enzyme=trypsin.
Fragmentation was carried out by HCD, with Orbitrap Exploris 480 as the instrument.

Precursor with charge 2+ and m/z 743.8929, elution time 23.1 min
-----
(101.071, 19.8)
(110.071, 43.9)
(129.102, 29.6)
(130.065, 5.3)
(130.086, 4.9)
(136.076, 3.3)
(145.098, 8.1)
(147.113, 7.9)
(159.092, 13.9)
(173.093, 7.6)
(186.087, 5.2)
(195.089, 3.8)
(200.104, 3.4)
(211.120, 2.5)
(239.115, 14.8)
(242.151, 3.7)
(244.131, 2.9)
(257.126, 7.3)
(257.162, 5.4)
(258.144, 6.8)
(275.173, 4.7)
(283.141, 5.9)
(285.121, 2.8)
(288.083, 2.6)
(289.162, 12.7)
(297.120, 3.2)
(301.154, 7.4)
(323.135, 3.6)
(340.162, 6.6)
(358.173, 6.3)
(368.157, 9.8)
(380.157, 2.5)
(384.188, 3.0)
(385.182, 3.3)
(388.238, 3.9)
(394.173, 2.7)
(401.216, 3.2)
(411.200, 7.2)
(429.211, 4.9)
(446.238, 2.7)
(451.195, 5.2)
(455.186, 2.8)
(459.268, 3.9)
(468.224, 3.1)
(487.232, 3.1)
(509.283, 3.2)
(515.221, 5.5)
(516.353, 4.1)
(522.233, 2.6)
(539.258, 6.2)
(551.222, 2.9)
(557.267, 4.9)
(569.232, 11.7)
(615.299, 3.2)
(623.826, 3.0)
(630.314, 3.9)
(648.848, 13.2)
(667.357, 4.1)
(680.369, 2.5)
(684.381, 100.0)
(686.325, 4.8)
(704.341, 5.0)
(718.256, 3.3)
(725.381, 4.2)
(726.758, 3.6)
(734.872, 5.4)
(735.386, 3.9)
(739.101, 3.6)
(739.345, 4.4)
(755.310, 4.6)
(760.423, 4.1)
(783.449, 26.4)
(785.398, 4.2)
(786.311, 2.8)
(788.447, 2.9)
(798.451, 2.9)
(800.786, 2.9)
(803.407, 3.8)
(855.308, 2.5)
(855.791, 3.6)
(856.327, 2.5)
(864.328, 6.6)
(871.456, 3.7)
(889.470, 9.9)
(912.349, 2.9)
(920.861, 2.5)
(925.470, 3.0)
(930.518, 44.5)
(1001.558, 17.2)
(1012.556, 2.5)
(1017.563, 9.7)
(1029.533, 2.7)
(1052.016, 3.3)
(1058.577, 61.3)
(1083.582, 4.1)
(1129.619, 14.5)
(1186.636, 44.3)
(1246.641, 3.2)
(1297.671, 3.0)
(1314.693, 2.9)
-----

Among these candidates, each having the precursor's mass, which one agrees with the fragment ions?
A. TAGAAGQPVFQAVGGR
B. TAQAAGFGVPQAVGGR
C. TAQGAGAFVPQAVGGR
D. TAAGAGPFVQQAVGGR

Answer C: TAQGAGAFVPQAVGGR. Ion types: b and y; matched: 10 for A, 10 for B, 17 for C and 9 for D.

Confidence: 0.99
Ion assignments:
289.162 y3
459.268 y5
684.381 y7
783.449 y8
930.518 y9
1001.558 y10
1058.577 y11
1129.619 y12
1186.636 y13
1314.693 y14
173.093 b2
301.154 b3
358.173 b4
429.211 b5
557.267 b7
704.341 b8
803.407 b9
667.357 y7-NH3
1297.671 y14-NH3
283.141 b3-H2O
340.162 b4-H2O
411.200 b5-H2O
468.224 b6-H2O
539.258 b7-H2O
686.325 b8-H2O
785.398 b9-H2O
145.098 a2
401.216 a5
735.386 precursor-NH3++
186.087 int QG
200.104 int AQ
257.126 int AQG
101.071 imm Q